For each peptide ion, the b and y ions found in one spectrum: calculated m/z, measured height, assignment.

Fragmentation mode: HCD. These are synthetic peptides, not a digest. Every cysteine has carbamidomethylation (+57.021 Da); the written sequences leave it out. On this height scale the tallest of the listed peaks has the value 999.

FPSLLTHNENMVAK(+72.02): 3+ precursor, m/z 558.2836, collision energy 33
[1228.599, 94] [y10]
[1115.515, 428] [y9]
[1014.467, 372] [y8]
[877.408, 565] [y7]
[763.388, 476] [y13 2+]
[714.861, 999] [y12 2+]
[671.345, 411] [y11 2+]
[614.803, 320] [y10 2+]
[558.329, 46] [b5]
[558.261, 383] [y9 2+]
[507.737, 317] [y8 2+]
[332.160, 83] [b3]
[245.128, 299] [b2]
[110.071, 438] [y1 2+]

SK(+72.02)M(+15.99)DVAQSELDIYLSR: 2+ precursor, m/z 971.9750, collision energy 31
[1655.795, 161] [y14]
[1508.759, 194] [y13]
[1393.732, 168] [y12]
[1294.664, 999] [y11]
[1292.568, 22] [b11]
[1223.627, 355] [y10]
[1095.568, 806] [y9]
[1008.536, 249] [y8]
[935.414, 121] [b8]
[879.493, 371] [y7]
[766.409, 261] [y6]
[720.323, 117] [b6]
[651.382, 398] [y5]
[649.286, 258] [b5]
[646.787, 15] [b11 2+]
[550.218, 362] [b4]
[538.298, 324] [y4]
[468.211, 52] [b8 2+]
[435.191, 248] [b3]
[375.235, 309] [y3]
[288.155, 900] [b2]
[262.151, 250] [y2]
[175.119, 508] [y1]

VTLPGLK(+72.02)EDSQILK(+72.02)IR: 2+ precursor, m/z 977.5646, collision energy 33
[1640.922, 391] [y13]
[1543.869, 175] [y12]
[1486.848, 74] [y11]
[1466.810, 18] [b13]
[1373.763, 431] [y10]
[1353.726, 24] [b12]
[1240.642, 18] [b11]
[1173.647, 625] [y9]
[1044.605, 350] [y8]
[929.578, 306] [y7]
[877.507, 93] [y14 2+]
[842.546, 65] [y6]
[820.965, 999] [y13 2+]
[743.927, 8] [y11 2+]
[714.487, 113] [y5]
[687.385, 25] [y10 2+]
[601.403, 175] [y4]
[581.366, 26] [b6]
[488.319, 202] [y3]
[468.282, 260] [b5]
[411.260, 9] [b4]
[314.207, 64] [b3]
[288.203, 156] [y2]
[201.123, 111] [b2]
[175.119, 187] [y1]

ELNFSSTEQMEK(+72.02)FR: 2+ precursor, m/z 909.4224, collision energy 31
[1575.711, 94] [y12]
[1461.668, 175] [y11]
[1314.599, 999] [y10]
[1227.567, 589] [y9]
[1140.535, 495] [y8]
[1039.488, 286] [y7]
[910.445, 987] [y6]
[908.400, 48] [b8]
[782.387, 368] [y5]
[651.346, 303] [y4]
[591.277, 94] [b5]
[522.303, 280] [y3]
[504.245, 189] [b4]
[357.177, 525] [b3]
[322.187, 251] [y2]
[243.134, 273] [b2]
[175.119, 499] [y1]

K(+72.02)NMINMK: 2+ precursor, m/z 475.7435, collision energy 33
[505.280, 130] [y4]
[392.196, 134] [y3]
[315.166, 76] [b2]
[278.153, 103] [y2]
[147.113, 999] [y1]